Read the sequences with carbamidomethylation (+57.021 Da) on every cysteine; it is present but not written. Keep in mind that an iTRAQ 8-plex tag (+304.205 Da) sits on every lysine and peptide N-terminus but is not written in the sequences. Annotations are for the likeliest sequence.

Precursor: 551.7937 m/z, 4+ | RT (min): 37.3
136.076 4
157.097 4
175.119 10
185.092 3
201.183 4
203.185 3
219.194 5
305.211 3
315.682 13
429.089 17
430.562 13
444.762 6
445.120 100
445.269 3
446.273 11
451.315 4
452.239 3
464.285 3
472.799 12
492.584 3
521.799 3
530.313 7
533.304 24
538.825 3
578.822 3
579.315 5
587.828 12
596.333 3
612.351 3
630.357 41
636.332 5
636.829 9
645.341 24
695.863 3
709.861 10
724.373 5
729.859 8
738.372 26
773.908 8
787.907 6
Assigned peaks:
157.10,GV internal
175.12,y1
185.09,PS internal
305.21,intact tag
315.68,y6^2
430.56,b8^3
446.27,y4
464.29,b5-NH3^2
472.80,b5^2
492.58,b10^3
521.80,b6-NH3^2
530.31,b6^2
533.30,y5
578.82,b7-H2O^2
579.32,b7-NH3^2
587.83,b7^2
612.35,y6-H2O
630.36,y6
636.33,b8-H2O^2
636.83,b8-NH3^2
645.34,b8^2
709.86,b9^2
729.86,b10-NH3^2
738.37,b10^2
787.91,b11^2
ID: RVRLDDDDEGVPSSALR
P(correct): 99%
Modifications: only the fixed ones; Elemental formula: C84[13C]7H154N29[15N]O33; Calculated monoisotopic mass: 2203.1500 Da; Share of listed intensity explained: 61%; Cleavages seen: 10 of 16; From protein: Cyclin-dependent kinase 5 (Cdk5, Q03114)

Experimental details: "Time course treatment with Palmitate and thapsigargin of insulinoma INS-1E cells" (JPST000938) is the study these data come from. This one is from Rattus rattus. Experimental condition: material: INS-1E insulinoma cells; strain: INS-1E. Protein cleavage by trypsin. Spectra from LTQ Orbitrap Velos, fragmentation method HCD.